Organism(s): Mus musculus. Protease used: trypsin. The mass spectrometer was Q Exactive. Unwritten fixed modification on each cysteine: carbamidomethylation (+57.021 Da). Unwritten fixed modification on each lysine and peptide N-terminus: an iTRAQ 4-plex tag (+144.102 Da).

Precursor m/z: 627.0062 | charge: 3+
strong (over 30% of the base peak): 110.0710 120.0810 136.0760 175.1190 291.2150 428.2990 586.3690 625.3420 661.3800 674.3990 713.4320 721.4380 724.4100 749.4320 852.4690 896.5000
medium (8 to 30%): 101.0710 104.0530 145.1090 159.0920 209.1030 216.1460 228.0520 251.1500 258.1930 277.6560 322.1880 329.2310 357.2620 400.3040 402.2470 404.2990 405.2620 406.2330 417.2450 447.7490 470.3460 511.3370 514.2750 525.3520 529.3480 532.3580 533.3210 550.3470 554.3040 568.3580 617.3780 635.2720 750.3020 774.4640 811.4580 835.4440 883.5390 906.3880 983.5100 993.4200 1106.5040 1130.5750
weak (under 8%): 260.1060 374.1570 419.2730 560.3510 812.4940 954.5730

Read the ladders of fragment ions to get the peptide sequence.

The neutral mass is 1877.997 Da for the 3+ precursor at m/z 627.0062.

For the y series, read from the C-terminus and start from water plus a proton (19.018):
y1 175.1190: +156.1012 = R
y3 417.2450: +242.1260 = possibly E + L/I
y4 554.3040: +137.0590 = H
y5 625.3420: +71.0380 = A
y6 724.4100: +99.0680 = V
y7 852.4690: +128.0590 = Q
y8 983.5100: +131.0410 = M
y9 1130.5750: +147.0650 = F
Last y ion to MH+: 748.43 = a gap of unknown composition

b ions, from the N-terminus, starting at a proton (1.007):
b1 216.1460: +215.1387 = A with the terminal +144.10
b2 329.2310: +113.0850 = L/I
b3 428.2990: +99.0680 = V
b4 529.3480: +101.0490 = T
b5 586.3690: +57.0210 = G
b6 749.4320: +163.0630 = Y
b7 896.5000: +147.0680 = F

These steps get as far as ALVTGYFMQVAH[gap 242.1260]R, leaving the gaps open. Each L may be isoleucine.

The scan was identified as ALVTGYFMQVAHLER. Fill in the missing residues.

LE accounts for the 242.1260 gap (calc. 242.127).
The whole peptide comes to 1877.994 Da, against 1877.997 measured.

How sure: 0.99
Assigned peaks:
101.0710,imm Q
104.0530,imm M
110.0710,imm H
120.0810,imm F
136.0760,imm Y
145.1090,whole tag
175.1190,y_1+
209.1030,int AH
216.1460,b_1+
251.1500,int HL
260.1060,int MQ
277.6560,y_4++
322.1880,int AHL
329.2310,b_2+
400.3040,a_3+
417.2450,y_3+
428.2990,b_3+
511.3370,b_4-H2O+
529.3480,b_4+
554.3040,y_4+
568.3580,b_5-H2O+
586.3690,b_5+
625.3420,y_5+
721.4380,a_6+
724.4100,y_6+
749.4320,b_6+
835.4440,y_7-NH3+
852.4690,y_7+
896.5000,b_7+
983.5100,y_8+
1130.5750,y_9+